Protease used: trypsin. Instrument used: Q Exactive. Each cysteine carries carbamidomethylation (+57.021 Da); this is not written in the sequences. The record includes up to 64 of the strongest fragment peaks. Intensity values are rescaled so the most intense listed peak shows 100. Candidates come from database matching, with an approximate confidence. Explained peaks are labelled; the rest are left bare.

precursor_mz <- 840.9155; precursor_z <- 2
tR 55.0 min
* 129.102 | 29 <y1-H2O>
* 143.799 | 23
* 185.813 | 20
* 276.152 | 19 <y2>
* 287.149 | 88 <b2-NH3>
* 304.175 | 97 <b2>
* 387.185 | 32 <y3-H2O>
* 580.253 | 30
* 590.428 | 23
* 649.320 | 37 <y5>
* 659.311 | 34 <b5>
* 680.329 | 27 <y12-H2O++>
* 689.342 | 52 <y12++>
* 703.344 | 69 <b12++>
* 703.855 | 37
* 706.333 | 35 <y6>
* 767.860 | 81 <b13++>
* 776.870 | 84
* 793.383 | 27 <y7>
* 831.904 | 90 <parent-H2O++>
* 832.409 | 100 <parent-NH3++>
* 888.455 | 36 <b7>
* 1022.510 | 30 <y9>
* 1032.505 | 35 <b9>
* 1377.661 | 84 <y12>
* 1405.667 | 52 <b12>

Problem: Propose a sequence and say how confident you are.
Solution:
1) FRPEETKSGPFEEK	99%

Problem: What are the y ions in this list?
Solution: y2, y5, y6, y7, y9 and y12.

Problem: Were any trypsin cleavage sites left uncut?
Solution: After K7; 1 in total.